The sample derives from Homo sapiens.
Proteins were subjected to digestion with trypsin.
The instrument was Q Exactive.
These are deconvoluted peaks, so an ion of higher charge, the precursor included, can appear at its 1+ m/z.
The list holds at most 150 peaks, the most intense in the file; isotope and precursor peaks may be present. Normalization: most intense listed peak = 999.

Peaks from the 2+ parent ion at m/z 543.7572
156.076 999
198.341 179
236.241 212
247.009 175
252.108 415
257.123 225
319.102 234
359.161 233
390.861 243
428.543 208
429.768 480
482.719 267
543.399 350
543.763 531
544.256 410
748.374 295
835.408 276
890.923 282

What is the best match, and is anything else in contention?
HNSPSGHLTH - 0.99

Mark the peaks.
156.076 (y1+), 257.123 (y2+), 748.374 (y7+), 835.408 (y8+), 252.108 (b2+), 359.161 (b7++)

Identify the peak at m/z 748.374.
At m/z 748.374: y7+, corresponding to the last 7 residues (PSGHLTH), charge 1+.

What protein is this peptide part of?
Testis-expressed protein 2 (TEX2, Q8IWB9), residues 734 to 743.